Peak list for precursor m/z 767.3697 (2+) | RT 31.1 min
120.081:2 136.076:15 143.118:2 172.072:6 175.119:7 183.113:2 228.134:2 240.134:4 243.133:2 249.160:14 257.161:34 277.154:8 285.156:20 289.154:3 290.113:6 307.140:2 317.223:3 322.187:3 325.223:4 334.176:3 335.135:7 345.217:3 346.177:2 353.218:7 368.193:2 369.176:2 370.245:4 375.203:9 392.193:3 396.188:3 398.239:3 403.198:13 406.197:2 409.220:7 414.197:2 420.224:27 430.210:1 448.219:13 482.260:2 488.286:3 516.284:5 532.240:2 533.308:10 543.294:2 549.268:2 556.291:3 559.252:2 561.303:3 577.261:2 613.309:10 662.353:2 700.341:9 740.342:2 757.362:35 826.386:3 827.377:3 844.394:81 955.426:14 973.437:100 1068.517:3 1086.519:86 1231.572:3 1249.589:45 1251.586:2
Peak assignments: 175.119: y1 +R, 322.187: y2 +F, 409.220: y3 +S, 556.291: y4 +F, 613.309: y5 +G, 700.341: y6 +S, 757.362: y7 +G, 844.394: y8 +S, 973.437: y9 +E, 1086.519: y10 +L, 1249.589: y11 +Y, 172.072: b3 +GGG, 285.156: b4 +L, 448.219: b5 +Y, 561.303: b6 +L, 392.193: y3-NH3, 740.342: y7-NH3, 826.386: y8-H2O, 955.426: y9-H2O, 1068.517: y10-H2O, 1231.572: y11-H2O, 430.210: b5-H2O, 543.294: b6-H2O, 257.161: a4, 420.224: a5, 533.308: a6, 228.134: int. GGL, 243.133: int. LE, 249.160: int. LY-CO, 277.154: int. LY, 334.176: int. GLY, 406.197: int. YLE, 120.081: imm. F, 136.076: imm. Y
Best hit: GGGLYLESGSGFSFR, probability 0.99
Modified residues: none
Molecular formula: C69H100N18O22
Theoretical neutral mass: 1532.7260 Da
Precursor mass error: -0.7 ppm
Backbone bonds with an ion: 12 of 14
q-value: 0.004

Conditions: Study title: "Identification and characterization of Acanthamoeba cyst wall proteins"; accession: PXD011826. Sampled organism(s): Acanthamoeba castellanii str. Neff. Recorded for this sample: strain: Neff; material: purified mature cyst walls. Proteolysis was carried out with trypsin.